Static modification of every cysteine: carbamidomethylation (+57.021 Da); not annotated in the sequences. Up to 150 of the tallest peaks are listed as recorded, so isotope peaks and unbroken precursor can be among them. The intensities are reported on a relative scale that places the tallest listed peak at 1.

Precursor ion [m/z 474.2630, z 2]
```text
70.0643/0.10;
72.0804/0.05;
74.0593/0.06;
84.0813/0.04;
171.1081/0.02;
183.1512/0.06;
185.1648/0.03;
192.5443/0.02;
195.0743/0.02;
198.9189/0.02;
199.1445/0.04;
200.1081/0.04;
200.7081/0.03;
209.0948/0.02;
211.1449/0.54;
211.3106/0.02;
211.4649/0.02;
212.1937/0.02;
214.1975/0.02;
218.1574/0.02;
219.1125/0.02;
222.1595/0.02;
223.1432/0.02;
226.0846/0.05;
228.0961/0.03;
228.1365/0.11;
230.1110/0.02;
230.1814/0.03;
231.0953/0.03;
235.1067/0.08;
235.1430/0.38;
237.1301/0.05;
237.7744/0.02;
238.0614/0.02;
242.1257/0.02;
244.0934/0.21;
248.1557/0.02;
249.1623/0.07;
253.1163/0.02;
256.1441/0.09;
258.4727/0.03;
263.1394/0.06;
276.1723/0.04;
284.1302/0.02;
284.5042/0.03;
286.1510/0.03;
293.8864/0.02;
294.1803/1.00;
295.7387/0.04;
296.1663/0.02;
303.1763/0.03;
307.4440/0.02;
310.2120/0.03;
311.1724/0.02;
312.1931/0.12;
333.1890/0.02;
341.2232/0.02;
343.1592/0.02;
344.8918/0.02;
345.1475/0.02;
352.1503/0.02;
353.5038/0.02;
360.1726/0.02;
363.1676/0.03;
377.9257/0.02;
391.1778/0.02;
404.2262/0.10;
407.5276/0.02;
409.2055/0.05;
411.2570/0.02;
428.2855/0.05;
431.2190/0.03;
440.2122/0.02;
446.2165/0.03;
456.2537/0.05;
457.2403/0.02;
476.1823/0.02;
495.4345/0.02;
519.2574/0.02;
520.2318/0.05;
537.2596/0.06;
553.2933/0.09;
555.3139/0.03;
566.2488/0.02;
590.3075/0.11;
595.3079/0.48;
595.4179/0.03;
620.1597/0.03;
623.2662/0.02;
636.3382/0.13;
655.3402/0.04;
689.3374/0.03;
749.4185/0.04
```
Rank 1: TPLVQDFK [probable, 95%]
Mods: none; Molecular formula: C44H70N10O13; Calculated mass: 946.5124 Da; Precursor error: -1.0 ppm; Observed mass: 946.511 Da; Residues whose order the peaks leave open: T1-P2, F7-K8
Fragment ions:
70.0643  Imm-P
72.0804  Imm-V
74.0593  a1
84.0813  Imm-K-17
276.1723  y2-18
294.1803  y2
310.2120  int(PLV)
312.1931  b3
343.1592  int(VQD)
409.2055  y3
411.2570  b4
519.2574  y4-18
520.2318  y4-17
537.2596  y4
553.2933  int(PLVQD)
636.3382  y5
749.4185  y6

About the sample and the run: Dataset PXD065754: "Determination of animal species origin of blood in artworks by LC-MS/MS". Conditions of this sample: extract: tryptic peptide digest. The digest was prepared with trypsin. Note that the instrument was timsTOF HT.